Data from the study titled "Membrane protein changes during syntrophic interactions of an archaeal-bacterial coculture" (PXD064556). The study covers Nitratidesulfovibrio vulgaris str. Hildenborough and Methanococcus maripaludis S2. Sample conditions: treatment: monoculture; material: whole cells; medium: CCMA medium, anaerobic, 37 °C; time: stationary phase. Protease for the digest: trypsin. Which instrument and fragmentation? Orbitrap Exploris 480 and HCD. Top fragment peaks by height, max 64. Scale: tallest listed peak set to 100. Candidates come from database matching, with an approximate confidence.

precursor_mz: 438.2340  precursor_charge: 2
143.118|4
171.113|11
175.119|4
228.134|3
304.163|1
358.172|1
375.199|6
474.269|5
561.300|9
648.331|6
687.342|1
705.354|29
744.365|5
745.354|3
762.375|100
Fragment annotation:
175.119	y1 +R
304.163	y2 +E
375.199	y3 +A
474.269	y4 +V
561.300	y5 +S
648.331	y6 +S
705.354	y7 +G
762.375	y8 +G
171.113	b2 +IG
228.134	b3 +G
358.172	y3-NH3
687.342	y7-H2O
744.365	y8-H2O
745.354	y8-NH3
143.118	a2
Call: IGGSSVAER
Est. probability: 0.99
Modifications: none; Theoretical neutral mass: 874.4508 Da; Share of listed intensity explained: 100%; Source protein: Large ribosomal subunit protein uL3 (rpl3, Q6LX10); Residues: 163-171; Protein's organism: Methanococcus maripaludis; Neutral mass: 874.453 Da